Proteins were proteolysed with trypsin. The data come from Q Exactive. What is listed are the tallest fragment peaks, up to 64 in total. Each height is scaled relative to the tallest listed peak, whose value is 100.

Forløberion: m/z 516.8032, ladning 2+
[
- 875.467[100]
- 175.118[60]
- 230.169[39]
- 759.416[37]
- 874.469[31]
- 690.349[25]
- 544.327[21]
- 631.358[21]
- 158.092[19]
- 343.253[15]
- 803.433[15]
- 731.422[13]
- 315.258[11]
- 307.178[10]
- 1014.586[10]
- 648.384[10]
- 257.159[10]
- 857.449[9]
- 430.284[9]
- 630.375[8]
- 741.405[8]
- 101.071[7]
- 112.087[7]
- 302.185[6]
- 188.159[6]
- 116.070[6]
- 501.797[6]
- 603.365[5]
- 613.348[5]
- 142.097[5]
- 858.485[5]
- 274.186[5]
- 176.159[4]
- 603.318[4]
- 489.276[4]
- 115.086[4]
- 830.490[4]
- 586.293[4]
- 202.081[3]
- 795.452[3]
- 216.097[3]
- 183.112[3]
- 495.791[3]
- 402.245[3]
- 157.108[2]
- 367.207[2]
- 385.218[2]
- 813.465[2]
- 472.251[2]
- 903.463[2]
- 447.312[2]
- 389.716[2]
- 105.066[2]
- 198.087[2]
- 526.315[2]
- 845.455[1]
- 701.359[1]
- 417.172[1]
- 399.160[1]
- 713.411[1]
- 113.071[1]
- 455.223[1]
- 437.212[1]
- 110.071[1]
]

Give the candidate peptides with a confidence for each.
* [TMT6plex]-LSNSQVR (99%)

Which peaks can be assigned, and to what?
101.071 imm(Q)
112.087 imm(R-NH3)
157.108 y1-H2O
158.092 y1-NH3
175.118 y1
198.087 internal SQ-H2O
202.081 internal SN
216.097 internal SQ
230.169 intact tag
257.159 y2-NH3
274.186 y2
315.258 a1
343.253 b1
385.218 y3-NH3
402.245 y3
417.172 internal SNSQ
430.284 b2
472.251 y4-NH3
489.276 y4
526.315 b3-H2O
544.327 b3
586.293 y5-NH3
603.318 y5
603.365 a4
613.348 b4-H2O
631.358 b4
690.349 y6
731.422 a5
741.405 b5-H2O
759.416 b5
830.490 a6
858.485 b6

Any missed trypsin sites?
The peptide contains none.

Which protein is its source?
GH18 domain-containing protein (NEMVEDRAFT_v1g171613, A7SKK4), residues 105 to 111.